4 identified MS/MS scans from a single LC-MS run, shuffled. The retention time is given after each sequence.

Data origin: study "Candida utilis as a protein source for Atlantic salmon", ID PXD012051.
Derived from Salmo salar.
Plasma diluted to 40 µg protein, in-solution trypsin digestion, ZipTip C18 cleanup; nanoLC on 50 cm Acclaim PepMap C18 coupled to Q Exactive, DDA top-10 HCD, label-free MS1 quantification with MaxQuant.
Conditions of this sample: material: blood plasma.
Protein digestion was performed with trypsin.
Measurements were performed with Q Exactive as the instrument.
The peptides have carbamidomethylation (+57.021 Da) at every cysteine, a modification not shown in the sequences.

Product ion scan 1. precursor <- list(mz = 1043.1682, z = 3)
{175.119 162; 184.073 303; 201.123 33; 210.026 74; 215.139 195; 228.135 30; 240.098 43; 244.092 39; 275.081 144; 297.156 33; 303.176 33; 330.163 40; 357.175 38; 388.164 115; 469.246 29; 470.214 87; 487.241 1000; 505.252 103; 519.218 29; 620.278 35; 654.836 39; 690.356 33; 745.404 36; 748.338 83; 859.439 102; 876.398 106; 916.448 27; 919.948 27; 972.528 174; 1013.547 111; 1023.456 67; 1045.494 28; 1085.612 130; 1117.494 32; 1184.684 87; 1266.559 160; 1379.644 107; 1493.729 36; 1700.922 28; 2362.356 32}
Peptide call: NCITSLNLEAYVEQLIDQFQQDW[Oxidation]QR [90%]
Fragment matches: 487.241 = y3-H2O; 175.119 = y1; 1266.559 = y9; 275.081 = b2; 388.164 = b3; 1379.644 = y10; 876.398 = y6; 505.252 = y3; 748.338 = y5; 1023.456 = y7; 357.175 = internal NLE; 620.278 = y4; 303.176 = y2; 519.218 = internal DQFQ; 1045.494 = b9; 916.448 = b8
tR = 160.4 min

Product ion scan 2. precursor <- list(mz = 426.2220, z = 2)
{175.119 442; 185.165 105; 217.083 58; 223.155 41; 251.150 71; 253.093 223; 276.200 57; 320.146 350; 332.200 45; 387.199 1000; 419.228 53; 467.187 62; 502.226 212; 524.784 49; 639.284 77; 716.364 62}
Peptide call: VLHDPDR [98%]
Fragment matches: 387.199 = y3; 175.119 = y1; 320.146 = y5 2+; 253.093 = internal HD; 502.226 = y4; 185.165 = a2; 639.284 = y5; 251.150 = internal LH; 223.155 = internal LH-CO
tR = 31.6 min

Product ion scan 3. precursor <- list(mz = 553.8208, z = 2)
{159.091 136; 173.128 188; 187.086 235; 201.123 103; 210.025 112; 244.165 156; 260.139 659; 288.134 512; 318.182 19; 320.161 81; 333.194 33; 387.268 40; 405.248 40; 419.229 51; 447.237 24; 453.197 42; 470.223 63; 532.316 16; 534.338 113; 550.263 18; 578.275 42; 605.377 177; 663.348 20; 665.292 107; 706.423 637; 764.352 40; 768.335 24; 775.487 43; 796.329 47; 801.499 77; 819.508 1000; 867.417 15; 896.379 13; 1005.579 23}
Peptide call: TWLTAFVLR [99%]
Fragment matches: 819.508 = y7; 260.139 = a2; 706.423 = y6; 288.134 = b2; 605.377 = y5; 159.091 = immonium W; 534.338 = y4; 320.161 = internal TAF; 801.499 = y7-H2O; 419.229 = internal TAFV; 387.268 = y3; 1005.579 = y8; 318.182 = internal AFV
tR = 115.6 min

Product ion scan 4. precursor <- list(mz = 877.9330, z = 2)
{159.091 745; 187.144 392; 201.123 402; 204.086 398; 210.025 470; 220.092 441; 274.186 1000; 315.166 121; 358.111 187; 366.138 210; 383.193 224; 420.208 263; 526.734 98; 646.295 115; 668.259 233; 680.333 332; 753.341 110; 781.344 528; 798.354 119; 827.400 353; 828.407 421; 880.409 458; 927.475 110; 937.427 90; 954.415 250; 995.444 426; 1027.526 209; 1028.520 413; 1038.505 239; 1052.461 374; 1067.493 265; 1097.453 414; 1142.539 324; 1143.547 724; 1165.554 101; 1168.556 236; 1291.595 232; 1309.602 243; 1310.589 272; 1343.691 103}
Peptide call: ANHDTELVGDLSGILSN [99%]
Fragment matches: 781.344 = b7; 880.409 = b8; 220.092 = y2; 1052.461 = b10; 1309.602 = b13; 668.259 = b6; 1291.595 = b13-H2O; 315.166 = y3-H2O; 646.295 = b13-H2O 2+; 1165.554 = b11; 526.734 = b10 2+; 937.427 = b9
tR = 106.9 min